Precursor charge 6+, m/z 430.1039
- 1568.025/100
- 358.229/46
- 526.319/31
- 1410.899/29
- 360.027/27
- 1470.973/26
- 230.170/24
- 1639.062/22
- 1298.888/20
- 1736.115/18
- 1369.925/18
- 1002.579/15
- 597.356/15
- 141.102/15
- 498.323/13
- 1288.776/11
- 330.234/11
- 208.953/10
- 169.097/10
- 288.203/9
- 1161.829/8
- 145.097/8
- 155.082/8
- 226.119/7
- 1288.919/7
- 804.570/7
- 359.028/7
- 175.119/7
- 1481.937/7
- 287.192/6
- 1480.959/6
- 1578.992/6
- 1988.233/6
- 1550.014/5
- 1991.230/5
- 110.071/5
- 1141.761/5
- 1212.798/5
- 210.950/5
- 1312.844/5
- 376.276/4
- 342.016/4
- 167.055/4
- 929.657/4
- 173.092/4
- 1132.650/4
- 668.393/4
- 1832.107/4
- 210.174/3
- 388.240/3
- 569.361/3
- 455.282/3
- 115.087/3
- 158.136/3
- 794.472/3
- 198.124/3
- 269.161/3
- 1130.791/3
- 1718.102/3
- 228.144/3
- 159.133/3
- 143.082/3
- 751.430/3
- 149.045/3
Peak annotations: 110.071: imm(H), 115.087: AA-CO internal, 141.102: AP-CO internal, 143.082: AA internal, 145.097: AT-CO internal, 155.082: AT-H2O internal, 169.097: AP internal, 173.092: AT internal, 230.170: whole tag, 287.192: b1, 330.234: a2, 358.229: b2, 376.276: y1, 455.282: b3, 498.323: a4, 526.319: b4, 569.361: a5, 597.356: b5, 668.393: b6, 751.430: b7-H2O, 804.570: y3, 1161.829: y4, 1298.888: y5, 1369.925: y6, 1470.973: y7, 1550.014: y8-H2O, 1568.025: y8, 1639.062: y9, 1718.102: y10-H2O, 1736.115: y10
Top candidate: (tmt)-GAPAAATAPAPTAHK(tmt)AK(tmt)K(tmt)
How sure: 99%
Could also be: none
PTMs: a TMT 6/10/11-plex tag on the N-terminus, a TMT 6/10/11-plex tag on K15, a TMT 6/10/11-plex tag on K17 and a TMT 6/10/11-plex tag on K18
Chemical formula: C105[13C]16H203N27[15N]4O29
Matched intensity: 66%
Cleavages seen: 15 of 17
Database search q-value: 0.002
From protein: Histone H1.10 (H1-10, Q92522)
Protein positions: 129-146
Protein's organism: Homo sapiens
Neutral mass: 2574.580 Da
Stretches of unproven order: T7-A8, A16-K17

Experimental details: Taxonomy: Homo sapiens. Conditions of this sample: strain: SPC2 induced pluripotent stem cell line; material: iPSC-derived alveolar epithelial type 2 cells; time: day 113 of differentiation; medium: CK+DCI medium, 3D Matrigel alveolospheres. Digested with trypsin. Recorded on Q Exactive HF-X. The software merged each recognised isotope cluster into one peak at charge 1.